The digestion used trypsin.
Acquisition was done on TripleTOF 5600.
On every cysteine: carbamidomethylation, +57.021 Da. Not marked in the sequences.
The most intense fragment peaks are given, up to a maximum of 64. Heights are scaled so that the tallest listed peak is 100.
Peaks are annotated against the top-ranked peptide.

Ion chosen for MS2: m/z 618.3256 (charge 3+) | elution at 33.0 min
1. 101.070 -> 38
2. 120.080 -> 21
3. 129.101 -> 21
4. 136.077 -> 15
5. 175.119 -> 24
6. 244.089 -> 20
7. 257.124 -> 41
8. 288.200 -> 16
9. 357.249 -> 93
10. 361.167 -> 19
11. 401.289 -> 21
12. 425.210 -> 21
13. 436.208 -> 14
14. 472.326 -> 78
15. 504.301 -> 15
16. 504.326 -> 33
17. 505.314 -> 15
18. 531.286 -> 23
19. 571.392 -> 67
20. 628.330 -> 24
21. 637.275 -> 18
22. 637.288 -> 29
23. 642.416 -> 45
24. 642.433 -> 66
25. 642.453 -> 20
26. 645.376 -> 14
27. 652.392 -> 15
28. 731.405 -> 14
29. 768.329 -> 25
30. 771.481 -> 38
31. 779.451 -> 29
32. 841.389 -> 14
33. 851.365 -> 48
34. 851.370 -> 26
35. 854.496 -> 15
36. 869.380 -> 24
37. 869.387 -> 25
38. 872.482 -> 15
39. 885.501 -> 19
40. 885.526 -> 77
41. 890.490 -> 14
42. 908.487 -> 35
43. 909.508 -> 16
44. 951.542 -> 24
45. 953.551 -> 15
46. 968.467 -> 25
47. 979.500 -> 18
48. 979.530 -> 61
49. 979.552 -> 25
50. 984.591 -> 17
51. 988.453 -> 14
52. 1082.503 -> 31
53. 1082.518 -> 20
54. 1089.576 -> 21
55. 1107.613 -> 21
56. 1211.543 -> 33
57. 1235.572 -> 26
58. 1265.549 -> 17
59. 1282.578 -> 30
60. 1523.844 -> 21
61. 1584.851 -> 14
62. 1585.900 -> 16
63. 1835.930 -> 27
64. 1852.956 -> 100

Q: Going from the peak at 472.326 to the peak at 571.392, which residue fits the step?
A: With a residue mass of 99.068, valine (V) matches the gap of 99.066.

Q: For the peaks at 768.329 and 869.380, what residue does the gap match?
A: The difference is 101.051, which corresponds to threonine (T), residue mass 101.048.

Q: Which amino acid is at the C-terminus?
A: R, arginine.

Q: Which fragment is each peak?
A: 175.119 = y1 +R, 288.200 = y2 +L, 401.289 = y3 +L, 472.326 = y4 +A, 571.392 = y5 +V, 642.433 = y6 +A, 771.481 = y7 +E, 885.526 = y8 +N, 984.591 = y9 +V, 1584.851 = y14, 425.210 = b3 +MHR, 637.288 = b5 +PD, 768.329 = b6 +M, 869.380 = b7 +T, 968.467 = b8 +V, 1082.503 = b9 +N, 1211.543 = b10 +E, 1282.578 = b11 +A, 851.365 = b7-H2O, 1265.549 = b11-NH3, 841.389 = a7, 1852.956 = precursor

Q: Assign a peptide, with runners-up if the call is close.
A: MHRPDMTVNEAVALLR 99%

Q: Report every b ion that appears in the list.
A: b3, b5, b6, b7, b8, b9, b10 and b11.

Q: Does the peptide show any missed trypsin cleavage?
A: There are none.

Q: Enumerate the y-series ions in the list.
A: y1, y2, y3, y4, y5, y6, y7, y8, y9 and y14.